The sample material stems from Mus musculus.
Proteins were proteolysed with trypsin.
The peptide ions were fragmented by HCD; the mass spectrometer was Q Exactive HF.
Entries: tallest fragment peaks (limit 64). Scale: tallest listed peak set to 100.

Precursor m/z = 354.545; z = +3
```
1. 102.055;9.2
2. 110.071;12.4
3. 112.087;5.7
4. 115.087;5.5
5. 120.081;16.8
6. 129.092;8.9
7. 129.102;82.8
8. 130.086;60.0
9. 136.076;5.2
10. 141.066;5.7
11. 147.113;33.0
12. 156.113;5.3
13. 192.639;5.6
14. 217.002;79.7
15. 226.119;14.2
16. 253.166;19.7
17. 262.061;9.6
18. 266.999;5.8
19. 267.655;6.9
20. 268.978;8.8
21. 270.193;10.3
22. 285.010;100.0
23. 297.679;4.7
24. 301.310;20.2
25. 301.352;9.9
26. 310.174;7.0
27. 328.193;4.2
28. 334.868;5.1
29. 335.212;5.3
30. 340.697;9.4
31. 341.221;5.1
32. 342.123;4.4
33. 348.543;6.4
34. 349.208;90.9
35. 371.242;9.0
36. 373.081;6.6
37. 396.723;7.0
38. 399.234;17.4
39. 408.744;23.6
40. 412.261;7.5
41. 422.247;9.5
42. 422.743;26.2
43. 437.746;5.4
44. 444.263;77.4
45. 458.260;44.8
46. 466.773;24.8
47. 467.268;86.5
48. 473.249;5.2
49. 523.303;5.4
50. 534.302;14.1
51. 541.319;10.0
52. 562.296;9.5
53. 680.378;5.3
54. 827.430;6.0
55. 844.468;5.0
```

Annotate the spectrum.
{"147.113": "y(1)", "396.723": "y(7)(2+)", "270.193": "b(2)", "412.261": "b(4)", "541.319": "b(5)", "349.208": "b(6)(2+)", "844.468": "b(7)", "422.743": "b(7)(2+)", "458.260": "b(8)(2+)", "129.102": "y(1)-18", "130.086": "y(1)-17", "253.166": "b(2)-17", "523.303": "b(5)-18", "680.378": "b(6)-17", "340.697": "b(6)-17(2+)", "348.543": "p-18(3+)", "102.055": "imm. E", "112.087": "imm. R-17", "120.081": "imm. F"}

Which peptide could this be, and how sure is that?
1. LRAAERFAK: almost certain

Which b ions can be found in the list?
b2, b4, b5, b6, b7 and b8.

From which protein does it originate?
Staphylococcal nuclease domain-containing protein 1 (Snd1, Q78PY7), residues 311 to 319.

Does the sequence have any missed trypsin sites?
2; cleavage was missed after R2 and R6.